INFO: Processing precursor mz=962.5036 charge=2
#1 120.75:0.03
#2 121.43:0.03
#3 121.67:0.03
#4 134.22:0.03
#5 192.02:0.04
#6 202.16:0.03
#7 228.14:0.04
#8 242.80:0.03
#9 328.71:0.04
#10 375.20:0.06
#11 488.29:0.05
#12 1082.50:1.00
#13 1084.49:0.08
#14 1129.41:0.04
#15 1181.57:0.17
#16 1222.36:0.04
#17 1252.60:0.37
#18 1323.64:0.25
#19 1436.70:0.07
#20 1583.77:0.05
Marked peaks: b3 at 228.14, b5 at 488.29, y10 at 1082.50, y11 at 1181.57, y12 at 1252.60, y13 at 1323.64, y14 at 1436.70, y15 at 1583.77
Plausible peptides: {"IGGLFLAAVPGEFTTMSGR": "fairly confident"}
Modifications: none; Calculated monoisotopic mass: 1922.9924 Da; Precursor mass error: +0.1 ppm; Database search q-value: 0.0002; Protein match: Neutral ceramidase (LOC113497718, A0A7E5VXZ3); Taxon: Trichoplusia ni; Order not shown by the fragments: I1-G3, P10-R19

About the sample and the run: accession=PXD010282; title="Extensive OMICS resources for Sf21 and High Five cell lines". Organisms in this study: Spodoptera frugiperda and Trichoplusia ni. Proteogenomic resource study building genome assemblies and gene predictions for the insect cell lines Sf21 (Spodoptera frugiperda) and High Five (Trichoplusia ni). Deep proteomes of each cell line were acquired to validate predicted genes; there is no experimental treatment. Sample details: strain: High Five; material: cells; extract: tryptic peptides, high pH reversed-phase prefractionated; method: MaxQuant Andromeda peak list, HCD FTMS. Protease for the digest: trypsin. Peaks come from MaxQuant's processed lists, in which most multiply charged fragments are given as 1+.